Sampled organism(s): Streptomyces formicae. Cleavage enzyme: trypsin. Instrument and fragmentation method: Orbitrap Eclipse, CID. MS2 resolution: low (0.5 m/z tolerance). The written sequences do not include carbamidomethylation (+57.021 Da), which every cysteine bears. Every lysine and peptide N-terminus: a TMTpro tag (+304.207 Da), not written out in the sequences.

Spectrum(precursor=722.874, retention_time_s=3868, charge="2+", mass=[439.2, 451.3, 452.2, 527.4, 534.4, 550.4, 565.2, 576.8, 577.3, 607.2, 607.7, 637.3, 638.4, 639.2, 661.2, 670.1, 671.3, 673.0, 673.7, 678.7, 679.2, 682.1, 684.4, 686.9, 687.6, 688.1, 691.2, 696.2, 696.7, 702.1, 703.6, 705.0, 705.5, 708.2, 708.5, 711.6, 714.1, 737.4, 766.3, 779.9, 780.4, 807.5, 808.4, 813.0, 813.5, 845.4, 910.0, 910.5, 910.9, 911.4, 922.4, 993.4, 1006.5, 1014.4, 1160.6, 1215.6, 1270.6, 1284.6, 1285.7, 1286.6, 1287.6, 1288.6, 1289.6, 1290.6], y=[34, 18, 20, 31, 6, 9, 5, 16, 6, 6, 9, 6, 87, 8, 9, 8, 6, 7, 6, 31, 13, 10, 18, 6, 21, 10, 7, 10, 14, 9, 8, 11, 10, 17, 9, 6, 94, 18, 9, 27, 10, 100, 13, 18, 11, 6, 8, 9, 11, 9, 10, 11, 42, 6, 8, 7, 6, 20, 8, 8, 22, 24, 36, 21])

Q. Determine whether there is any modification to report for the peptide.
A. No reportable modification.

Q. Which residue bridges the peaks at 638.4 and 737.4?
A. Observed difference: 99.0. Matching residue: valine (V). Residue mass: 99.1.

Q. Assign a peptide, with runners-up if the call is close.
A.
1) FADVPGDYTR | 99%

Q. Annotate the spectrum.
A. 439.2 [y3], 452.2 [b1], 638.4 [b3], 639.2 [b3 M+1], 691.2 [y6-17], 708.2 [y6], 714.1 [precursor-18^2], 737.4 [b4], 807.5 [y7], 808.4 [y7 M+1], 922.4 [y8], 993.4 [y9], 1006.5 [b7], 1270.6 [b9]